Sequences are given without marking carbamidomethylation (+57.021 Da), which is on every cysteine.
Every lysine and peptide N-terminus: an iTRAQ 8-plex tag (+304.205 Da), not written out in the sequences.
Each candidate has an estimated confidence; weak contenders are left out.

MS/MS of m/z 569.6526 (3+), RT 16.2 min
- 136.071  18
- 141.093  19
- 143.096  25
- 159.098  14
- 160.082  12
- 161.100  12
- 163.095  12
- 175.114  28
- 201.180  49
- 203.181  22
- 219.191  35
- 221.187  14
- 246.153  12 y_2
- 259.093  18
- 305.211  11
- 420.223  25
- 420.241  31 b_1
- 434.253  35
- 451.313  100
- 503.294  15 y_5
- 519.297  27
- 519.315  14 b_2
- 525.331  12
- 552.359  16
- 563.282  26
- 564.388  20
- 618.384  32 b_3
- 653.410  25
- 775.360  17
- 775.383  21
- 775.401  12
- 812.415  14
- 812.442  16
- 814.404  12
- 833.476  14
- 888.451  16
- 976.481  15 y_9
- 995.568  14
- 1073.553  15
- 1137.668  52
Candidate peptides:
1) DVVISQEEGISAR - probable, 90%
PTMs: only the fixed ones | Precursor mass error: +12.1 ppm | Matched intensity: 13% | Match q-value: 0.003 | From protein: Alpha/beta hydrolase fold-3 domain-containing protein (Ahy_A10g049302, A0A445B6W4) | Protein positions: 119-131 | Protein's organism: Arachis hypogaea | Precursor neutral mass: 1705.936 Da | Residues whose order the peaks leave open: S5-E8, G9-S11, A12-R13

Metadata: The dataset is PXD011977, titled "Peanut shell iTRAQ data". The specimen is from Arachis hypogaea. Sample conditions: run type: fraction series; material: shell; extract: high-pH reversed-phase peptide fraction; itraq channels: mixed treatment conditions. For digestion, trypsin was used. MS/MS acquired on TripleTOF 5600.